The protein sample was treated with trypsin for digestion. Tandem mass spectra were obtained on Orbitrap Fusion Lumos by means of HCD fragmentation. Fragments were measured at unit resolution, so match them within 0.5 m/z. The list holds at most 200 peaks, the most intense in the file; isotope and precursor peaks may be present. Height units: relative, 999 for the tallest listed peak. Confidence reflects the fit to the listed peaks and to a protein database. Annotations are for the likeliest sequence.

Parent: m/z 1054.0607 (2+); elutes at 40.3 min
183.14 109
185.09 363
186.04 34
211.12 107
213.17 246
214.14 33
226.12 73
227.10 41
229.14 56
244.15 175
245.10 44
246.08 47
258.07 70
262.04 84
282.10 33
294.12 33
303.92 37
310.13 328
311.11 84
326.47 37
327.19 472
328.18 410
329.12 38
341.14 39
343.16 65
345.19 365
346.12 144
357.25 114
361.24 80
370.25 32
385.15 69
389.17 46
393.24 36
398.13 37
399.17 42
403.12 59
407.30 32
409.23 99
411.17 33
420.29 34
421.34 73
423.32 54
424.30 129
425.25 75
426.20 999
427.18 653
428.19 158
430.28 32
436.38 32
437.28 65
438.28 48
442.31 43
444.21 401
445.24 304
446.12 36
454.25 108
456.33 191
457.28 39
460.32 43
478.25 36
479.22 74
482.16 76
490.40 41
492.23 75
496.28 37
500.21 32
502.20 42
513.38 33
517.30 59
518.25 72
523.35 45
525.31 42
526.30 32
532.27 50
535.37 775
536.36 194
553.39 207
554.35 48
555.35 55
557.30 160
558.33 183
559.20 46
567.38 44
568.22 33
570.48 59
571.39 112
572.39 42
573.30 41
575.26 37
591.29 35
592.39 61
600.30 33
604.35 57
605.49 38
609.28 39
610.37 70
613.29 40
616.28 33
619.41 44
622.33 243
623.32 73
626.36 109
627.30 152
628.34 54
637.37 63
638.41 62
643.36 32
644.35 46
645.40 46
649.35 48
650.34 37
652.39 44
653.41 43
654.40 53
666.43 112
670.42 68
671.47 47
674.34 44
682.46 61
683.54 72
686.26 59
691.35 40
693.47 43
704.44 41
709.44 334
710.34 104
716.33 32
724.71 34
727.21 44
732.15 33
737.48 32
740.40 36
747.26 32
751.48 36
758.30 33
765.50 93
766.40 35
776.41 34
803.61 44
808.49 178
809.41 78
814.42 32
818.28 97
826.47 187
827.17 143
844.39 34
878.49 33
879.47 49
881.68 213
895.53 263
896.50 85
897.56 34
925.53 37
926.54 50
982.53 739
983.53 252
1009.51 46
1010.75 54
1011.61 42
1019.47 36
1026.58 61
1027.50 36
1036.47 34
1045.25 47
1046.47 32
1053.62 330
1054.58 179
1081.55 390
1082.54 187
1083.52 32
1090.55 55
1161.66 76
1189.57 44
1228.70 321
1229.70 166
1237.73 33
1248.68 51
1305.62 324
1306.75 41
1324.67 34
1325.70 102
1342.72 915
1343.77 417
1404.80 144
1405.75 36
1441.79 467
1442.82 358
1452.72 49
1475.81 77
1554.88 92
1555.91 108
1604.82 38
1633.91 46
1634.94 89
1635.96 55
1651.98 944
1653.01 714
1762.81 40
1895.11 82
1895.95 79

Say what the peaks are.
310.13	y2
535.37	y4
622.33	y5
709.44	y6
808.49	y7
895.53	y8
982.53	y9
1081.55	y10
1228.70	y11
1342.72	y12
1441.79	y13
1554.88	y14
1651.98	y15
826.47	y15++
1895.11	y17
213.17	b2
456.33	b4
553.39	b5
666.43	b6
765.50	b7
879.47	b8
1026.58	b9
420.29	y3-H2O
517.30	y4-H2O
604.35	y5-H2O
691.35	y6-H2O
878.49	y8-NH3
1324.67	y12-H2O
1325.70	y12-NH3
1633.91	y15-H2O
1634.94	y15-NH3
881.68	y16-H2O++
649.35	b6-NH3
1555.91	b15-NH3
185.09	a2
737.48	a7
457.28	b4 iso1
554.35	b5 iso1
623.32	y5 iso1
710.34	y6 iso1
766.40	b7 iso1
809.41	y7 iso1
896.50	y8 iso1
983.53	y9 iso1
1027.50	b9 iso1
1082.54	y10 iso1
1229.70	y11 iso1
1343.77	y12 iso1
1442.82	y13 iso1
1635.96	y15-NH3 iso1
1653.01	y15 iso1
1895.95	y17 iso1

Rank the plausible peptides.
VIDQPIVNFVSSVSSPQYK [99%]